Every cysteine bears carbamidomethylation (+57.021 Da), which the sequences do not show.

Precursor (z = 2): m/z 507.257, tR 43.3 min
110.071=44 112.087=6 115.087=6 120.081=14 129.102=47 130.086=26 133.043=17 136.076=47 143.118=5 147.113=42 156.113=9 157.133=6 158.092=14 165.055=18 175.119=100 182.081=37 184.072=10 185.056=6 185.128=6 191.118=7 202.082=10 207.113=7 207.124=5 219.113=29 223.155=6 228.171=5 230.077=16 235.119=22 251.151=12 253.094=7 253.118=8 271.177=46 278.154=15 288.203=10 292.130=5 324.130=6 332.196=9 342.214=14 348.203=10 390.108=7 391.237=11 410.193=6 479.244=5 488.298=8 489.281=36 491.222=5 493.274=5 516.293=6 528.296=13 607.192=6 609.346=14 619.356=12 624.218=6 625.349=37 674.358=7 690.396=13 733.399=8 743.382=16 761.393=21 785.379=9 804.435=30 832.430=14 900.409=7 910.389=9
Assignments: R-NH3 immonium (112.09), Y immonium (136.08), y1+ (182.08), y2+ (253.12), a4+ (488.30), b4+ (516.29), b6+ (674.36), a7+ (733.40), b7-H2O+ (743.38), b7+ (761.39), a8+ (804.44), b8+ (832.43)
Possible sequences:
* RPVYTGSAY: 70%
* something else: 30%
Observed mass: 1012.499 Da

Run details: Proteins were digested with trypsin. MS/MS on Orbitrap Exploris 480, fragmentation by HCD.